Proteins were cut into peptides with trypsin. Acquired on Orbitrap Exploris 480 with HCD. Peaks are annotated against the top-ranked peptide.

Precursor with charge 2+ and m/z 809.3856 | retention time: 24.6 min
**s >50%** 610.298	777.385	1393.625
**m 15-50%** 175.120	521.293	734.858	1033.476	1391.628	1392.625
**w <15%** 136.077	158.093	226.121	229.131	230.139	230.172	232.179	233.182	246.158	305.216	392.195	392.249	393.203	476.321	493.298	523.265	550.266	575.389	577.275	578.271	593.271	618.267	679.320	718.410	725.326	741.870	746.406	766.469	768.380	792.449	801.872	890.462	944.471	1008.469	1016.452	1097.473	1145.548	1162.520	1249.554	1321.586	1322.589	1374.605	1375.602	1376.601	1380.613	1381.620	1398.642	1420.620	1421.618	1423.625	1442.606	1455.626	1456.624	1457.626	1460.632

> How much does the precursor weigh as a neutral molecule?
Mass (neutral) 1616.757 Da, computed as (m/z − 1.00728) × 2.

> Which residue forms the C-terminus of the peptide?
The residue is arginine (R).

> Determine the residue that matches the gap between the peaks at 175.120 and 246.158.
They sit 71.038 apart, and that matches alanine (A) (residue mass 71.037).

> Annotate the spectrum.
y1 at 175.120 | y2 at 246.158 | y4 at 523.265 | y5 at 610.298 | y6 at 725.326 | y9 at 1097.473 | b1 at 392.249 | b2 at 521.293 | b4 at 746.406 | b6 at 1008.469 | y1-NH3 at 158.093 | y2-NH3 at 229.131 | y3-NH3 at 392.195 | y5-NH3 at 593.271 | y9-CH4SO at 1033.476 | y10-CH4SO at 1162.520 | b6-CH4SO at 944.471 | b8-CH4SO at 1145.548 | a2 at 493.298 | a4 at 718.410 | precursor-CH4SO^2 at 777.385 | Y immonium at 136.077 | cleaved tag at 305.216

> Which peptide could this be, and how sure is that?
[TMTpro]-SEPQM[Oxidation]DSNYAR
Reliability: 0.99
Competing matches: none

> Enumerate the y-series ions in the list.
y1, y2, y4, y5, y6 and y9.